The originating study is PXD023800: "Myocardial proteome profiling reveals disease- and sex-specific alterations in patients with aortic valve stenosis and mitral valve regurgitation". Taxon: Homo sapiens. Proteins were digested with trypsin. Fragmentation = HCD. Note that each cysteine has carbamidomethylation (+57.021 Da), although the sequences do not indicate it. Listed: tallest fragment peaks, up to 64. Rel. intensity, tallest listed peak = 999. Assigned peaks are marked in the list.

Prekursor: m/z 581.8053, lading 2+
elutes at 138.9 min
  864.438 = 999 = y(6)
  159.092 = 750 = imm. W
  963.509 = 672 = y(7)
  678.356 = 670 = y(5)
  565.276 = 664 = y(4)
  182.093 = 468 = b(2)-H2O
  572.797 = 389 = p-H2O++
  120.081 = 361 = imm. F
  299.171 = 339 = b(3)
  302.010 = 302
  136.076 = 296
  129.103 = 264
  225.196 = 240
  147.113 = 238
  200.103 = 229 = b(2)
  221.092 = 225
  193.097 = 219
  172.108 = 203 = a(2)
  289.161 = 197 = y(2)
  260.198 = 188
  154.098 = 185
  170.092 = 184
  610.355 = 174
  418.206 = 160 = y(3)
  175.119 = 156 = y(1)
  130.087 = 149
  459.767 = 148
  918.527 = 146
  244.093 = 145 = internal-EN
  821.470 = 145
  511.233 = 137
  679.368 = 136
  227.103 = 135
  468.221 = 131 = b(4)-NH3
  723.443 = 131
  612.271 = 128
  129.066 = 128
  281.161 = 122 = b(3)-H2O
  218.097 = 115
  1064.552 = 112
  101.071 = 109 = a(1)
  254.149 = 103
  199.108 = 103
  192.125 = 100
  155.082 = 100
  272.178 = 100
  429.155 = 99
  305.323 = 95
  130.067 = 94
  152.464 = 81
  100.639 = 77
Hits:
1) QAVWLFENR | confident, 99%
Calculated mass: 1161.5931 Da
Cleavages seen: 7 of 8
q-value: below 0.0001
Taxon: Homo sapiens
Stretches of unproven order: Q1-A2